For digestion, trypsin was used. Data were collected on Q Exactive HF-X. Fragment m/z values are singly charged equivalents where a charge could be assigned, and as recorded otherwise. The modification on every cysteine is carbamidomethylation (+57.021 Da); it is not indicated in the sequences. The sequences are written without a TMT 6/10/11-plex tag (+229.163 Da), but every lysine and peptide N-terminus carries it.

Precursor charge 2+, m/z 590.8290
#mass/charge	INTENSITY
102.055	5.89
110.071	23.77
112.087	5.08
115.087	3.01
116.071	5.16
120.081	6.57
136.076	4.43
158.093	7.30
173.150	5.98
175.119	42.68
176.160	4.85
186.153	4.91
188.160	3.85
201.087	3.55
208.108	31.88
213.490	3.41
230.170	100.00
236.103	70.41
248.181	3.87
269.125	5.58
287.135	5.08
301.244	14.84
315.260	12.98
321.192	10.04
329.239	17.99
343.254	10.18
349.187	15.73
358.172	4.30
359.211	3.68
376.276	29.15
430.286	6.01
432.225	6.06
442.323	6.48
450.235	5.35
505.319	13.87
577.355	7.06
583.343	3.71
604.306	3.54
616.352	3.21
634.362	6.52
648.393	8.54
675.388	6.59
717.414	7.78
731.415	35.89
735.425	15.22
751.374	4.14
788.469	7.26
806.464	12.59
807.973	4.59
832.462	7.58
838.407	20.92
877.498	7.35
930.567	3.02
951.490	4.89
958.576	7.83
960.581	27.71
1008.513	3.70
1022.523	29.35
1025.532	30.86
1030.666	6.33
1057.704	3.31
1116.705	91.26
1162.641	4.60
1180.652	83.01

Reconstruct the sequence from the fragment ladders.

Precursor at m/z 590.8290 and 2+, hence neutral mass 1179.643 Da.

y ladder from the C-terminus, baseline water + proton = 19.018:
y1 175.119: +156.101 = R
y? 604.306: +429.187 = an unread stretch
y? 751.374: +147.068 = F
y? 838.407: +87.033 = S
Beyond the last y ion, up to the whole peptide (MH+): 342.24 = L/I with the terminal +229.16

The b series is read from the N-terminus and starts from a proton (1.007):
b1 343.254: +342.247 = L/I with the terminal +229.16
b2 430.286: +87.032 = S
b3 577.355: +147.069 = F
b4 648.393: +71.038 = A
b5 735.425: +87.032 = S
b6 806.464: +71.039 = A
b7 877.498: +71.034 = A
The last b ion falls 285.14 short of MH+ minus water, which corresponds to a gap consistent with E + R, or V + W

The complement of y 175.119 lies 129.04 from b 877.498: E

With a calculated mass of 1179.645 Da, ISFASAAER is the matched peptide. The steps do not tell L from I, so the letters chosen there are not shown by the ladders.

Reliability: near certain, 99%
Labelled peaks:
102.055  imm E
112.087  imm R-NH3
120.081  imm F
158.093  y1-NH3
175.119  y1
230.170  tag ion
287.135  y2-NH3
315.260  a1
343.254  b1
358.172  y3-NH3
430.286  b2
577.355  b3
604.306  y6
648.393  b4
717.414  b5-H2O
735.425  b5
751.374  y7
806.464  b6
838.407  y8
877.498  b7
1180.652  p